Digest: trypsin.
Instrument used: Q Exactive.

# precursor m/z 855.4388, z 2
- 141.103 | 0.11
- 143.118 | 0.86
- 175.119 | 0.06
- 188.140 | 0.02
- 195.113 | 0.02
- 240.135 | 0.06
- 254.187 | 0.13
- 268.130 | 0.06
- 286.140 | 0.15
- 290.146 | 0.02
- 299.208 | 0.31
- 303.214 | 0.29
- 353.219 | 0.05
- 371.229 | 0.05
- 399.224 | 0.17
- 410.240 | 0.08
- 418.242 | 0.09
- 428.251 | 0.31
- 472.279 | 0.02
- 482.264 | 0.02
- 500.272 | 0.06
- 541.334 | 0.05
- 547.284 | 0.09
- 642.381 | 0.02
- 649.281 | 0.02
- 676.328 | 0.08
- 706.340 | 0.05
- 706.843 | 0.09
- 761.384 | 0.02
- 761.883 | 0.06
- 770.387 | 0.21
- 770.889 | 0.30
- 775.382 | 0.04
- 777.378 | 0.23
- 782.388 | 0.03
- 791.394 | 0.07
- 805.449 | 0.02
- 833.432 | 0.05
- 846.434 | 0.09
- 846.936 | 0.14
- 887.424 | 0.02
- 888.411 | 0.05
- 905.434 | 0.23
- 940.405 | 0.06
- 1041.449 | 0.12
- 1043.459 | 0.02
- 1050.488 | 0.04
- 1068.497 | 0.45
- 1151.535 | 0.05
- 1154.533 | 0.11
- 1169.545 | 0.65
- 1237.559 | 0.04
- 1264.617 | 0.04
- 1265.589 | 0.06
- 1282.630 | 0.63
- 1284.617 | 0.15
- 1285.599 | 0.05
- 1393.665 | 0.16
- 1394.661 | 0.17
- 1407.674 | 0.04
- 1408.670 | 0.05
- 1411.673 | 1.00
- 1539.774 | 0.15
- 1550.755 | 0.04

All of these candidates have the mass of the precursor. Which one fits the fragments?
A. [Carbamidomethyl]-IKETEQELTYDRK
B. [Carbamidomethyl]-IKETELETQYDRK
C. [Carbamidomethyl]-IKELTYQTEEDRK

Option C: [Carbamidomethyl]-IKELTYQTEEDRK. Match counts for b and y ions: 11 for A, 11 for B and 20 for C.

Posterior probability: 85%
Ion assignments: 303.21 = y2 +RK, 418.24 = y3 +D, 547.28 = y4 +E, 676.33 = y5 +E, 777.38 = y6 +T, 905.43 = y7 +Q, 1068.50 = y8 +Y, 1169.55 = y9 +T, 1282.63 = y10 +L, 1411.67 = y11 +E, 706.34 = y11^2, 1539.77 = y12 +K, 770.39 = y12^2, 299.21 = b2 +[Carbamidomethyl]-IK, 428.25 = b3 +E, 541.33 = b4 +L, 642.38 = b5 +T, 805.45 = b6 +Y, 1407.67 = b11, 782.39 = b12^2 +R, 887.42 = y7-18, 888.41 = y7-17, 1050.49 = y8-18, 1151.54 = y9-18, 1264.62 = y10-18, 1393.67 = y11-18, 761.38 = y12-18^2, 410.24 = b3-18, 143.12 = a1, 846.43 = parent-18^2, 353.22 = int(KEL-18), 371.23 = int(KEL), 472.28 = int(KELT), 770.89 = y12^2 M+1, 846.94 = parent-18^2 M+1, 1394.66 = y11-18 M+1, 1408.67 = b11 M+1